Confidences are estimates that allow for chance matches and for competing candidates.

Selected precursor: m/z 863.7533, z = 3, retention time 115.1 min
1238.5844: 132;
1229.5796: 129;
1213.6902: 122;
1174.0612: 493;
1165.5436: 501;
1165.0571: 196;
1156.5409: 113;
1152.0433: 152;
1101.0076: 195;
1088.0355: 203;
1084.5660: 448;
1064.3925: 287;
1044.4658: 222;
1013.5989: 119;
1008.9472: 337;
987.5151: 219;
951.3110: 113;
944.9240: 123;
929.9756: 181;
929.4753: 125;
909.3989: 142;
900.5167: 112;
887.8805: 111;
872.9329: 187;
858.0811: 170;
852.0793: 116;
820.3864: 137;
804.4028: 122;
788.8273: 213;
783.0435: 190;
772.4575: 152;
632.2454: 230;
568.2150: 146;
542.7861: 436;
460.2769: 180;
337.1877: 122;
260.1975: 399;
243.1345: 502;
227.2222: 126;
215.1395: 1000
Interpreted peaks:
- 260.20: y(2)
- 460.28: y(4)
- 772.46: y(7)
- 900.52: y(8)
- 1013.60: y(9)
- 1213.69: y(11)
- 804.40: y(14)++
- 872.93: y(15)++
- 929.48: y(16)++
- 1088.04: y(19)++
- 1174.06: y(21)++
- 783.04: y(21)+++
- 1238.58: y(22)++
- 243.13: b(2)
- 568.22: b(10)++
- 632.25: b(11)++
- 788.83: b(14)++
- 909.40: b(16)++
- 944.92: b(17)++
- 1008.95: b(18)++
- 1101.01: b(20)++
- 1165.06: y(21)-H2O++
- 1229.58: y(22)-H2O++
- 215.14: a(2)
- 858.08: prec-NH3+++
- 929.98: y(16)++ M+1
Peptide matches:
1) LEGDSTELHDQIAELQAQIAELK and a calcium ion in place of two protons (+37.947 Da), position not fixed by the fragments	90%
From protein: Myosin-9 isoform X1 (myh9b, A0AC58J082) | Position in protein: 1056-1078 | Organism: Danio rerio

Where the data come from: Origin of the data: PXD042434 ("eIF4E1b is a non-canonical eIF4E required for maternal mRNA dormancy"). Sample from Danio rerio. Proteolytic enzyme: trypsin. MS/MS fragmentation: HCD.